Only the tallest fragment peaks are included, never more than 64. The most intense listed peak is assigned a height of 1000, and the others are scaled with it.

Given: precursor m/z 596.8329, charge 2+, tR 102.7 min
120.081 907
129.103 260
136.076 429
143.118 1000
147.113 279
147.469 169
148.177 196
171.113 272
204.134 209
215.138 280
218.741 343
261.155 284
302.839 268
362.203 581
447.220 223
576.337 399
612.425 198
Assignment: GLEGFITITGGK 0.99
Mods: none
Elemental formula: C54H89N13O17
Calculated mass: 1191.6499 Da
Bonds covered: 6 of 11
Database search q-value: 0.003
Neutral mass: 1191.651 Da
Termini: one end was not made by the enzyme
Order not shown by the fragments: G1-L2, E3-I6, T7-I8
Assigned peaks:
m/z 143.118: a2
m/z 120.081: F immonium
m/z 362.203: y4
m/z 576.337: y6
m/z 261.155: y3
m/z 215.138: int. IT
m/z 147.113: y1
m/z 171.113: b2
m/z 129.103: y1-H2O
m/z 447.220: int. LEGF
m/z 204.134: y2

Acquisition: The study's record names Candida albicans and Proteus mirabilis HI4320. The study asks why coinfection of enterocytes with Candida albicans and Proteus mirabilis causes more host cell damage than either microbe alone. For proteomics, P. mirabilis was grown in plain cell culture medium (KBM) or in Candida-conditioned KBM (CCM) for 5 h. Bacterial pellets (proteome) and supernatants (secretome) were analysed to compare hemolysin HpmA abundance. Recorded for this sample: strain: HI4320; medium: KBM cell culture medium; treatment: none (unconditioned medium); time: 5 h. Digestion of the proteins employed trypsin. Tandem mass spectra were obtained on Q Exactive HF.